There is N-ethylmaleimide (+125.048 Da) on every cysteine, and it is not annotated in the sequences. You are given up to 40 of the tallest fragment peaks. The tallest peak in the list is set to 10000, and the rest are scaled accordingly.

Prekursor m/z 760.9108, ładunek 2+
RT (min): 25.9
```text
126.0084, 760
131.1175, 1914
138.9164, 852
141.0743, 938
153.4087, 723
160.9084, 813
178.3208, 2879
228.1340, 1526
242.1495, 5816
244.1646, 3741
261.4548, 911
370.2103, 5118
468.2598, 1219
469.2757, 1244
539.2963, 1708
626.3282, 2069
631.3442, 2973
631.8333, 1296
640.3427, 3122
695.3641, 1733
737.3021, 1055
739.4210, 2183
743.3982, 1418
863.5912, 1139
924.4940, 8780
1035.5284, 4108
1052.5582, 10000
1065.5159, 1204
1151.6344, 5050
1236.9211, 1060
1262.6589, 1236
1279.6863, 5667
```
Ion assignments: 228.1340 is internal QV | 242.1495 is b2 | 244.1646 is y2 | 370.2103 is b3 | 468.2598 is y4 | 469.2757 is b4 | 539.2963 is y5 | 626.3282 is y6 | 631.3442 is y12-H2O^2 | 631.8333 is y12-NH3^2 | 640.3427 is y12^2 | 695.3641 is y13-H2O^2 | 739.4210 is y7 | 924.4940 is y9 | 1035.5284 is y10-NH3 | 1052.5582 is y10 | 1151.6344 is y11 | 1262.6589 is y12-NH3 | 1279.6863 is y12
Top candidate: LQQVQGQLSASHPK
Match probability: 0.99
PTMs: none | Formula: C65H109N21O21 | Cleavages seen: 9 of 13 | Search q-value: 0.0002 | Neutral mass: 1519.807 Da

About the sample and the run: Species in the dataset: Yarrowia lipolytica and Rhodotorula toruloides. Experimental condition: strain: IFO0880; material: cells; method: label-free data-dependent acquisition, Orbitrap Fusion Lumos. The peptides come from proteins digested with trypsin. Fragmentation mode: HCD.